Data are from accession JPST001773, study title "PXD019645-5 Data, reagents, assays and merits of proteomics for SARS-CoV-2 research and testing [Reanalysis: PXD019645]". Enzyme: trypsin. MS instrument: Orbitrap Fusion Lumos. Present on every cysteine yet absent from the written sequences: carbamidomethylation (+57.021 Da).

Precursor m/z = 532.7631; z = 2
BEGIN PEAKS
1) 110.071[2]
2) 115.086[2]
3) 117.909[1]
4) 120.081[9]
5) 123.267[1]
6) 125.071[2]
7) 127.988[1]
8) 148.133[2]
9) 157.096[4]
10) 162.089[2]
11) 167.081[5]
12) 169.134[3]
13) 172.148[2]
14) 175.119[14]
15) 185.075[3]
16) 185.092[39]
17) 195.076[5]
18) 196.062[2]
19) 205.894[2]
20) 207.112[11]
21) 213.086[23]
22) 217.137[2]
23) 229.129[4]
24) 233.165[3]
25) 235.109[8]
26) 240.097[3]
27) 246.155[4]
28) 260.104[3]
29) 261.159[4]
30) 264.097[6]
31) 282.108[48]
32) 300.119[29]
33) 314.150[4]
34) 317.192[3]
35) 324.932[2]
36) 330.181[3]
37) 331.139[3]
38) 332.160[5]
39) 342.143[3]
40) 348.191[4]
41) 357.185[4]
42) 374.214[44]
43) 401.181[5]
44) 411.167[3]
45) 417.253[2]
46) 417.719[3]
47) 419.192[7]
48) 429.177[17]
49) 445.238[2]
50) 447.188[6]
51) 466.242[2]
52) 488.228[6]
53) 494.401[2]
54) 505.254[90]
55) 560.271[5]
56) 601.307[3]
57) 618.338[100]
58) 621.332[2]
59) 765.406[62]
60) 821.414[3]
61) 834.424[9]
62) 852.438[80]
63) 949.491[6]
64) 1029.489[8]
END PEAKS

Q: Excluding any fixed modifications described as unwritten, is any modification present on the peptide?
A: Negative.

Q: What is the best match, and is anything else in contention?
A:
  DPSFLMGAAR	high, 99%

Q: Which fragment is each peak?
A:
120.081: imm F
175.119: y1
185.092: a2
195.076: b2-H2O
207.112: int. SF-CO
213.086: b2
229.129: y2-NH3
233.165: int. FL-CO
235.109: int. SF
246.155: y2
260.104: int. MGA
261.159: int. FL
282.108: b3-H2O
300.119: b3
314.150: int. PSF-H2O
317.192: y3
330.181: int. SFL-H2O
332.160: int. PSF
348.191: int. SFL
357.185: y4-NH3
374.214: y4
417.719: y8-H2O++
419.192: a4
429.177: b4-H2O
447.188: b4
466.242: y9-H2O++
488.228: y5-NH3
505.254: y5
560.271: b5
601.307: y6-NH3
618.338: y6
765.406: y7
834.424: y8-H2O
852.438: y8
949.491: y9

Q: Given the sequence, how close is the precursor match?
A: m/z (calc) = 532.7633; error = -0.4 ppm.

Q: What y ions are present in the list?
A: y1, y2, y3, y4, y5, y6, y7, y8 and y9.

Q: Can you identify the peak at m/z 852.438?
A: The peak at m/z 852.438 is assigned to y8, which represents the last 8 residues (SFLMGAAR), charge 1+.